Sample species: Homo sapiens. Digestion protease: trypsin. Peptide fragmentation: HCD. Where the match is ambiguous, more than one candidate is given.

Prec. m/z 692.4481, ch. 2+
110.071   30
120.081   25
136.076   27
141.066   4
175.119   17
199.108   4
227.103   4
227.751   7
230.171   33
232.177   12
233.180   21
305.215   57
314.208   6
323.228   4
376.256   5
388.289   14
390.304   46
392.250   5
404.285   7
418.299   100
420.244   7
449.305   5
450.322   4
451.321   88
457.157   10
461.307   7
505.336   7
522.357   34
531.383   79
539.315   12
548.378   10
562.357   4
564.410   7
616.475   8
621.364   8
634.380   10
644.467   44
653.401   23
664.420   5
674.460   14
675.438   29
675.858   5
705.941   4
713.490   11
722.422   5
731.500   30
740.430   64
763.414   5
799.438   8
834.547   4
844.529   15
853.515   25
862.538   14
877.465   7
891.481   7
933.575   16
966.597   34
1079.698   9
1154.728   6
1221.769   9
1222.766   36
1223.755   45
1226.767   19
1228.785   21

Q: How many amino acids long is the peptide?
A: Its length is 7 residues.

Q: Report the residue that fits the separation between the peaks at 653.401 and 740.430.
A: Observed 87.029, residue mass 87.032, matched to serine (S).

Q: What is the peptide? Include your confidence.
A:
* [TMTpro]-ILISMAK[TMTpro] (very high)

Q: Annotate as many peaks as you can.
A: 418.30 [b1], 451.32 [y1], 531.38 [b2], 740.43 [y4], 305.22 [tag ion], 390.30 [a1], 644.47 [b3], 966.60 [y6], 522.36 [y2], 731.50 [b4], 853.52 [y5], 653.40 [y3], 933.58 [b6], 844.53 [b5-H2O], 862.54 [b5], 713.49 [b4-H2O], 616.48 [a3], 505.34 [y2-NH3], 314.21 [internal LIS], 722.42 [y4-H2O], 834.55 [a5]

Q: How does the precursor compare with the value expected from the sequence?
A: Taking 692.4481 as the calculated m/z, the error equals 0.0 ppm.

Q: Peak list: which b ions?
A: b1, b2, b3, b4, b5 and b6.

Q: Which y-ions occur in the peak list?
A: y1, y2, y3, y4, y5 and y6.